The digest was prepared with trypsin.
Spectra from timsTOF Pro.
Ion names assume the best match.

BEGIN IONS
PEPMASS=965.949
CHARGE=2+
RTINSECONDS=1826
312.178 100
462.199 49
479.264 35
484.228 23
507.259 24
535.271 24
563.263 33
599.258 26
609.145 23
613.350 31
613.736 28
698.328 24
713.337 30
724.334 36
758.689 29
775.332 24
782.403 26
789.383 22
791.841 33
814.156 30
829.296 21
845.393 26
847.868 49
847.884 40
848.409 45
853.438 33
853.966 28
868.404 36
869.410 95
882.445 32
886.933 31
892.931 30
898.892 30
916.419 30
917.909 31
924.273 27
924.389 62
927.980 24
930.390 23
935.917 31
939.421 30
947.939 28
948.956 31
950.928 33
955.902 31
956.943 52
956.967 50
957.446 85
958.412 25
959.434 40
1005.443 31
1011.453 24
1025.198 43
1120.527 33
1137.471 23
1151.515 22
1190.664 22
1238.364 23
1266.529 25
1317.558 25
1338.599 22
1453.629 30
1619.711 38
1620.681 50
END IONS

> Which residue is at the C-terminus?
R = arginine.

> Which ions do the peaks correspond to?
312.178: y2
479.264: b4
484.228: y4
599.258: y5
698.328: y6
724.334: b6
847.884: y15++
868.404: b8
916.419: y16++
956.943: precursor-H2O++
957.446: precursor-NH3++
1005.443: b9
1338.599: y12
1619.711: b15

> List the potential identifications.
VHLENMGSHDIVDGN[Deamidated]HR
Probability: 0.99